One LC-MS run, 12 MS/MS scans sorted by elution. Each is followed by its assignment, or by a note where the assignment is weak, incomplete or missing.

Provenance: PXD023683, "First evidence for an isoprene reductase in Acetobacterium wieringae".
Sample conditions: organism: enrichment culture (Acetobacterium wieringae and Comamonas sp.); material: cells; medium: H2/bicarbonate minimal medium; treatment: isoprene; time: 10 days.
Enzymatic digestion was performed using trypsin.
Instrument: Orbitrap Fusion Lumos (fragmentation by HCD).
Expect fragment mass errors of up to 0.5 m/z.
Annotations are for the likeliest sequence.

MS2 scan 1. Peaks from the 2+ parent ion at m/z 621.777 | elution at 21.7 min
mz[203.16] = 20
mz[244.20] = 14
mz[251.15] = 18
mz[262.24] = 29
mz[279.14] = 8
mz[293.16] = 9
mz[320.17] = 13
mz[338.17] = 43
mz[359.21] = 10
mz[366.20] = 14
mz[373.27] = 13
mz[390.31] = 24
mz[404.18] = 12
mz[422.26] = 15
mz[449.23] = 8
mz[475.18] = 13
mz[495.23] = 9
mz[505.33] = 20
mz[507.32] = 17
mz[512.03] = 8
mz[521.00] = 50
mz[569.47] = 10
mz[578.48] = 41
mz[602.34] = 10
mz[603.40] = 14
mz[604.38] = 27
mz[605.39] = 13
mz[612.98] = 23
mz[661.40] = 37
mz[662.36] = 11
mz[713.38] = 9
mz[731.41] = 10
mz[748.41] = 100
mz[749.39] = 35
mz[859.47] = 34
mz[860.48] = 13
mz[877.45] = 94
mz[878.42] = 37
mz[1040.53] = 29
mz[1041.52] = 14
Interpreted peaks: 262.24 = y2; 390.31 = y3; 505.33 = y4; 604.38 = y5; 661.40 = y6; 748.41 = y7; 877.45 = y8; 1040.53 = y9; 521.00 = y9 2+; 578.48 = y10 2+; 203.16 = b2; 366.20 = b3; 495.23 = b4; 244.20 = y2-H2O; 373.27 = y3-NH3; 731.41 = y7-NH3; 569.47 = y10-H2O 2+; 338.17 = a3; 612.98 = parent-H2O 2+; 605.39 = y5 isotope; 662.36 = y6 isotope; 749.39 = y7 isotope; 878.42 = y8 isotope; 1041.52 = y9 isotope
Call: SN(deam)YESGVDKDK (almost certain, 98%)
Modifications: deamidation on N2
Backbone bonds with an ion: 9 of 10

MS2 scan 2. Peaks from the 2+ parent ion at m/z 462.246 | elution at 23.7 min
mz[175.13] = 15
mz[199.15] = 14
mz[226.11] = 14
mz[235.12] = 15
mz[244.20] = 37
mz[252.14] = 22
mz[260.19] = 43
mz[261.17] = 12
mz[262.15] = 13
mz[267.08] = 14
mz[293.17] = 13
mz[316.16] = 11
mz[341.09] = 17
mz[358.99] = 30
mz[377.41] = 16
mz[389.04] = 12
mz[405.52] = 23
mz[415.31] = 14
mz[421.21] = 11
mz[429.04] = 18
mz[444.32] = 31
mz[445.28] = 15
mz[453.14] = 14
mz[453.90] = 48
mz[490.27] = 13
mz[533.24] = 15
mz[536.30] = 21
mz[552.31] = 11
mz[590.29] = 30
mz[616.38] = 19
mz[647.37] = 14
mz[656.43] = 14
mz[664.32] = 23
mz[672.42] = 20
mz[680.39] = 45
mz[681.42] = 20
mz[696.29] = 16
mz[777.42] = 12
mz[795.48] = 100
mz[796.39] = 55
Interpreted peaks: 260.19 = y2; 552.31 = y4; 680.39 = y6; 795.48 = y7; 244.20 = b2; 664.32 = b6; 777.42 = b7; 226.11 = b2-H2O; 647.37 = b6-NH3; 453.14 = parent-H2O 2+; 681.42 = y6 isotope; 796.39 = y7 isotope
Call: KN(deam)GAYELK (almost certain, 99%)
Modifications: deamidation on N2
Backbone bonds with an ion: 5 of 7

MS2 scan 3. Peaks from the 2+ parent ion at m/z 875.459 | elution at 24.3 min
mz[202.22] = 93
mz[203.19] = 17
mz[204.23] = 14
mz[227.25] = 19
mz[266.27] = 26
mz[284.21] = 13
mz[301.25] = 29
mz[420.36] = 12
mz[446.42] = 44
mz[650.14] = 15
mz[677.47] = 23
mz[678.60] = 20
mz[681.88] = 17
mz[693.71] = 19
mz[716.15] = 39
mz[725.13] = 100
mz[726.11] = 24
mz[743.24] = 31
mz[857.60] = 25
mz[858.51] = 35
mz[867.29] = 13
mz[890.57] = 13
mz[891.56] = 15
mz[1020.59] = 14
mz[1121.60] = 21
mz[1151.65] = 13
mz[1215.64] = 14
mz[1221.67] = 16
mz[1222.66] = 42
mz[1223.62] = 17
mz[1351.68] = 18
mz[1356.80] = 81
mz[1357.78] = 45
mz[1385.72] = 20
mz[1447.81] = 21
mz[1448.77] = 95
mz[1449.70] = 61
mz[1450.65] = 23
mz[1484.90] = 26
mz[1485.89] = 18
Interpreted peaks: none made
Call: no peptide assigned

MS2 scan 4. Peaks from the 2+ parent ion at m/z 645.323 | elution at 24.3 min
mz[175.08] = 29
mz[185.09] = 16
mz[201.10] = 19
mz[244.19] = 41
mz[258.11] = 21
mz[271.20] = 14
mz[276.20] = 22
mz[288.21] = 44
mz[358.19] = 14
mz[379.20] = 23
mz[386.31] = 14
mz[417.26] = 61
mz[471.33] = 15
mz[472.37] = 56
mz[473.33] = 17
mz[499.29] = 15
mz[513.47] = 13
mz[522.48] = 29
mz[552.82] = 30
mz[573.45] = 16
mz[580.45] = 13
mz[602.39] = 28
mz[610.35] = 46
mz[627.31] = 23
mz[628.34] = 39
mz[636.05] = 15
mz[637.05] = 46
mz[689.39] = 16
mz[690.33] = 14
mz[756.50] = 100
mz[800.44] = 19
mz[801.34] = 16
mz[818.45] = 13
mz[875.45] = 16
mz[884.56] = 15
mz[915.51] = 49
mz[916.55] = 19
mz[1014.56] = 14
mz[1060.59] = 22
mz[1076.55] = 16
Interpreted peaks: 276.20 = y2; 472.37 = y4; 573.45 = y5; 915.51 = y8; 522.48 = y9 2+; 818.45 = b7; 1014.56 = b9; 258.11 = y2-H2O; 513.47 = y9-H2O 2+; 358.19 = b3-NH3; 689.39 = a6; 800.44 = y7 or b7-H2O; 473.33 = y4 isotope; 916.55 = y8 isotope
Call: MDKN(deam)NLTPVEK (more likely than not, 70%); else MDKNN(deam)LTPVEK (less likely, 25%)
The peaks do not settle the modification site.

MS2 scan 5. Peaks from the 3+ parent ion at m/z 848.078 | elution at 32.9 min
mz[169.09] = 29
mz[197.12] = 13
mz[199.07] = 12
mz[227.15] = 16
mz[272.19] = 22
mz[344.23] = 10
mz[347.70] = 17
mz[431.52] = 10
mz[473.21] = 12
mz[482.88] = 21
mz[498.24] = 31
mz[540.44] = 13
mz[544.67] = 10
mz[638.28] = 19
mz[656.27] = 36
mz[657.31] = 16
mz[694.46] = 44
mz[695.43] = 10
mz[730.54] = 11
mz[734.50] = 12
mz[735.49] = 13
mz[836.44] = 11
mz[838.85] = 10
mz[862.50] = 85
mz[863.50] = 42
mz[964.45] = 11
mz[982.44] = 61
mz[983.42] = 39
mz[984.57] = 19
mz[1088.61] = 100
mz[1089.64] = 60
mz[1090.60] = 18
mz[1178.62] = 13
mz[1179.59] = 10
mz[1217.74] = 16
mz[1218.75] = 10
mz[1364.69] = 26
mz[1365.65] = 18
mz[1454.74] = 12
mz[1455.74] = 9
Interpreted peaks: 272.19 = y2; 498.24 = y4; 694.46 = y6; 347.70 = y6 2+; 862.50 = y8; 1088.61 = y10; 1217.74 = y11; 1364.69 = y12; 656.27 = b7; 982.44 = b10; 540.44 = b11 2+; 1178.62 = b12; 1454.74 = b14; 638.28 = b7-H2O; 964.45 = b10-H2O or b19-H2O 2+; 657.31 = b7 isotope; 695.43 = y6 isotope; 863.50 = y8 isotope; 983.42 = b10 isotope; 1089.64 = y10 isotope; 1179.59 = b12 isotope; 1218.75 = y11 isotope; 1365.65 = y12 isotope; 1455.74 = b14 isotope
Call: N(deam)SGSHTAPTQPVFEPEPAPVPEPR (more likely than not, 75%)

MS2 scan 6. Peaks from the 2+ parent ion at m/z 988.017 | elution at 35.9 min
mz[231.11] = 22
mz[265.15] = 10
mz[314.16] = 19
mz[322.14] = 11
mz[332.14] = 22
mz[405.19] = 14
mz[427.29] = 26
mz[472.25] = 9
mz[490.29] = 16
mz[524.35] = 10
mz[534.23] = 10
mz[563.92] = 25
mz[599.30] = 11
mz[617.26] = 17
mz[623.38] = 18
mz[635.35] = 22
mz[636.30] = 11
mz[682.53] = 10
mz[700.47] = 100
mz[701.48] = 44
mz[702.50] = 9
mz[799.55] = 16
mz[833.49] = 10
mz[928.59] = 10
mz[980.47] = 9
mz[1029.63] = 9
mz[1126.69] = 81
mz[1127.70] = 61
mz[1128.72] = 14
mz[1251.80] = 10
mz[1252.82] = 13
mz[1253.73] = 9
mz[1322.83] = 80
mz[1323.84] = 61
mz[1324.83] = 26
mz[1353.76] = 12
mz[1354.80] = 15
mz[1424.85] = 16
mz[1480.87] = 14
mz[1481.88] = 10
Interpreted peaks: 490.29 = y4; 700.47 = y6; 799.55 = y7; 928.59 = y8; 1029.63 = y9; 1126.69 = y10; 563.92 = y10 2+; 1322.83 = y12; 1480.87 = y14; 231.11 = b2; 332.14 = b3; 472.25 = y4-H2O; 682.53 = y6-H2O; 314.16 = b3-H2O; 534.23 = b5-H2O; 635.35 = b6-H2O; 524.35 = a5; 636.30 = b6-H2O isotope; 701.48 = y6 isotope; 1127.70 = y10 isotope; 1323.84 = y12 isotope; 1481.88 = y14 isotope
Call: TETYGTPVPTEVPLTIEK (almost certain, 99%)
Modifications: none
Backbone bonds with an ion: 10 of 17
Peptide ends: one end was not made by the enzyme

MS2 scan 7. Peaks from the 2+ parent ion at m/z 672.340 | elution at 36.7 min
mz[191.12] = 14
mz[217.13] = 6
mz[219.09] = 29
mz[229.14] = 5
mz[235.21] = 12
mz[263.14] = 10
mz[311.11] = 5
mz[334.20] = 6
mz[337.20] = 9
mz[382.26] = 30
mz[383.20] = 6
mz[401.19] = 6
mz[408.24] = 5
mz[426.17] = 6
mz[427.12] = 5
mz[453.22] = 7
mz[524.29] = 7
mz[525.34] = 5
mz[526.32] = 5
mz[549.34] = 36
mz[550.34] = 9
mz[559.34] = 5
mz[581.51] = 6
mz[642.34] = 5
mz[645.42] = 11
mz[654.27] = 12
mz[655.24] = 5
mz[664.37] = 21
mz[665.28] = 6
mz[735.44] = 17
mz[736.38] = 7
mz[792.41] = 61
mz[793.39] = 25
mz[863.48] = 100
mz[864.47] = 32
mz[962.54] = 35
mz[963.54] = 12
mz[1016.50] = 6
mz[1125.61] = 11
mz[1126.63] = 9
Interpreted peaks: 549.34 = y5; 664.37 = y6; 735.44 = y7; 792.41 = y8; 863.48 = y9; 962.54 = y10; 1125.61 = y11; 219.09 = b2; 382.26 = b3; 191.12 = a2; 453.22 = a4; 524.29 = a5; 383.20 = b3 isotope; 550.34 = y5 isotope; 665.28 = y6 isotope; 736.38 = y7 isotope; 793.39 = y8 isotope; 864.47 = y9 isotope; 963.54 = y10 isotope; 1126.63 = y11 isotope
Call: AFYVAGAN(deam)GGLFR (highly likely, 95%)
Modifications: deamidation on N8
Backbone bonds with an ion: 7 of 12

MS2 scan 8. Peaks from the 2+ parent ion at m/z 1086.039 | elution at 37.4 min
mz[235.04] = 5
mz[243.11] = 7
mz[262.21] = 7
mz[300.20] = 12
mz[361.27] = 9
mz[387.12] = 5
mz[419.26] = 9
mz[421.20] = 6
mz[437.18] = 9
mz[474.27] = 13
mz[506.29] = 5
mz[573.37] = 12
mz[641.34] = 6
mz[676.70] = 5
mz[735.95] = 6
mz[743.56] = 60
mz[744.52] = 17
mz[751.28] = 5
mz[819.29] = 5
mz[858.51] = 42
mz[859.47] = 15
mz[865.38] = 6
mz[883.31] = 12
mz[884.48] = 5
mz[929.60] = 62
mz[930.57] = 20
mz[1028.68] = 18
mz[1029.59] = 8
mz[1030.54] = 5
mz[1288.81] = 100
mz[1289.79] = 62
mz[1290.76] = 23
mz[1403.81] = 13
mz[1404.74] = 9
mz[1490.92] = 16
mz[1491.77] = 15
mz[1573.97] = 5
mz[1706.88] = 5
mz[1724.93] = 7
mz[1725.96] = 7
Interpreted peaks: 262.21 = y2; 361.27 = y3; 474.27 = y4; 573.37 = y5; 743.56 = y7; 858.51 = y8; 929.60 = y9; 1028.68 = y10; 1288.81 = y12; 1403.81 = y13; 1490.92 = y14; 1724.93 = y16; 243.11 = b2; 300.20 = b3; 883.31 = b8; 1706.88 = y16-H2O; 751.28 = b7-NH3; 865.38 = b8-H2O; 419.26 = a4; 506.29 = a5; 744.52 = y7 isotope; 859.47 = y8 isotope; 884.48 = b8 isotope; 930.57 = y9 isotope; 1289.79 = y12 isotope; 1404.74 = y13 isotope; 1491.77 = y14 isotope; 1725.96 = y16 isotope
Call: LEGFSM(ox)SDPYVAN(deam)GIVIVSR (highly likely, 95%)
Modifications: oxidation on M6 and deamidation on N13
Backbone bonds with an ion: 14 of 19

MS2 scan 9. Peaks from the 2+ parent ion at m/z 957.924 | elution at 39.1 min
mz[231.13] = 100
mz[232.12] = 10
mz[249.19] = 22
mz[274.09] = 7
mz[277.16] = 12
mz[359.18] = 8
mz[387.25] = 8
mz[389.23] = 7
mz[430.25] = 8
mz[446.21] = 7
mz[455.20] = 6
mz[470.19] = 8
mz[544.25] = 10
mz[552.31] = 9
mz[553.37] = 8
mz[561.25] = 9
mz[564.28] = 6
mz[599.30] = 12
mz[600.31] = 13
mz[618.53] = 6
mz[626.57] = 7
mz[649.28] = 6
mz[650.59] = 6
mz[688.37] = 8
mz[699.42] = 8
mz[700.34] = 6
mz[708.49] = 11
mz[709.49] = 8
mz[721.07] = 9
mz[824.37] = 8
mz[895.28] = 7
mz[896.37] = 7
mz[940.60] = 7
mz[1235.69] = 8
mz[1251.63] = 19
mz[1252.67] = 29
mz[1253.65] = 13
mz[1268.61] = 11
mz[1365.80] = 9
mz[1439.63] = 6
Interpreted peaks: 231.13 = y2; 277.16 = b2; 564.28 = b5; 824.37 = b7; 895.28 = b8; 1268.61 = b12; 1251.63 = b12-NH3; 249.19 = a2
Call: YLDGDPYANDSGIGFVPD (highly likely, 90%)
Modifications: none
Backbone bonds with an ion: 6 of 17
Peptide ends: one end was not made by the enzyme

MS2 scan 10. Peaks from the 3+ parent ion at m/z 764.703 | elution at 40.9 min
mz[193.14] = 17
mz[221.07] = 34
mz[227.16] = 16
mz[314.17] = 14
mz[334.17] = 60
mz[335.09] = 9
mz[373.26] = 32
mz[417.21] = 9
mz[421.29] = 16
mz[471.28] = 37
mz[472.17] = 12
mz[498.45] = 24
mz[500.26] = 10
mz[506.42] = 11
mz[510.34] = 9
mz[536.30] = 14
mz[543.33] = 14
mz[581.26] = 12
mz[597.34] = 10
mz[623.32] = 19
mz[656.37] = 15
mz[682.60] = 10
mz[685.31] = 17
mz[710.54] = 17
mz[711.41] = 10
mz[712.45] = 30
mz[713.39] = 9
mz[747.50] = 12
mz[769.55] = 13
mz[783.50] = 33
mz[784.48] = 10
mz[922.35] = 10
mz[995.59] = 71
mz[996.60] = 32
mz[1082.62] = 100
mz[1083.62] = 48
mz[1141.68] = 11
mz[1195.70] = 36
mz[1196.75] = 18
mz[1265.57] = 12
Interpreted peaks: 471.28 = y4; 712.45 = y7; 783.50 = y8; 581.26 = b5; 1265.57 = b12; 417.21 = b4-NH3; 472.17 = y4 isotope; 713.39 = y7 isotope; 784.48 = y8 isotope
Call: N(deam)GNFFPASEDGQMIAGALPINK (about even, 45%); else NGN(deam)FFPASEDGQMIAGALPINK (less likely, 10%)
The peaks do not settle the modification site.

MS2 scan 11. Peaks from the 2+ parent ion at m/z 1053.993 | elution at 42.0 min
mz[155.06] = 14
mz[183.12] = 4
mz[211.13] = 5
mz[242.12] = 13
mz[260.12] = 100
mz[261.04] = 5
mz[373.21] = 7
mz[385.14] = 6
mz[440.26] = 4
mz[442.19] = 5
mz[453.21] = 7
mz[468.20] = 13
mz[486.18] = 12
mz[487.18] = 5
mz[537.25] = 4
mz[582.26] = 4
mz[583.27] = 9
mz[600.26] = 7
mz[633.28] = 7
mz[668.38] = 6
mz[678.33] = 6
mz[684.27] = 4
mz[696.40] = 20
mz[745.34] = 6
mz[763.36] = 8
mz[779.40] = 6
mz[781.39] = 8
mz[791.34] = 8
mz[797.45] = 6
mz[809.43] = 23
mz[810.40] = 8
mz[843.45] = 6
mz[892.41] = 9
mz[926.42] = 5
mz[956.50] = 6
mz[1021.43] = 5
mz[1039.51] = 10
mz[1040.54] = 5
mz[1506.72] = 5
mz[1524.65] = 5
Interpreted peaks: 260.12 = y3; 373.21 = y4; 486.18 = y5; 583.27 = y6; 684.27 = y7; 600.26 = b5; 763.36 = b6; 892.41 = b7; 1039.51 = b8; 1524.65 = b13; 242.12 = y3-H2O; 468.20 = y5-H2O; 781.39 = y8-H2O; 453.21 = b4-H2O; 582.26 = b5-H2O; 745.34 = b6-H2O; 1021.43 = b8-H2O; 1506.72 = b13-H2O; 487.18 = y5 isotope; 1040.54 = b8 isotope
Call: ELLDEYEFPGDDTPIIPGS (almost certain, 99%)
Modifications: none
Backbone bonds with an ion: 9 of 18
Peptide ends: one end was not made by the enzyme

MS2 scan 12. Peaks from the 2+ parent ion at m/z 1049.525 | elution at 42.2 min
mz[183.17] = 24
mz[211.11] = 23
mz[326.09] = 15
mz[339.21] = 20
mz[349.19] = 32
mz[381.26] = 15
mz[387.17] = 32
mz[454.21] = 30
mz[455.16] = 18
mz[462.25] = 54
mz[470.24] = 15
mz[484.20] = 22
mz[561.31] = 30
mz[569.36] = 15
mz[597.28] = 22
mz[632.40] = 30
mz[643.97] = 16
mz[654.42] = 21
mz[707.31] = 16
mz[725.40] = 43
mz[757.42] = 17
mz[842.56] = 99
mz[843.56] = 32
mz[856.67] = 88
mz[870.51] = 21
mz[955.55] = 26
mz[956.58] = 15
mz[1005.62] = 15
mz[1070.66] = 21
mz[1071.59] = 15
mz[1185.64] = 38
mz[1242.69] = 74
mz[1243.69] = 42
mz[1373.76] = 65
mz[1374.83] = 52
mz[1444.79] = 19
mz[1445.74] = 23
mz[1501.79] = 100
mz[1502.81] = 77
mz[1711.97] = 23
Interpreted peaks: 349.19 = y3; 462.25 = y4; 561.31 = y5; 632.40 = y6; 842.56 = y8; 955.55 = y9; 1070.66 = y10; 1185.64 = y11; 1242.69 = y12; 1373.76 = y13; 1444.79 = y14; 1501.79 = y15; 1711.97 = y17; 856.67 = y17 2+; 387.17 = b4; 484.20 = b5; 597.28 = b6; 654.42 = b7; 725.40 = b8; 707.31 = b8-H2O; 569.36 = a6; 843.56 = y8 isotope; 956.58 = y9 isotope; 1071.59 = y10 isotope; 1243.69 = y12 isotope; 1374.83 = y13 isotope; 1502.81 = y15 isotope
Call: DGVDPIGAMGN(deam)DIPLAVLSDK (highly likely, 95%)
Modifications: deamidation on N11
Backbone bonds with an ion: 14 of 20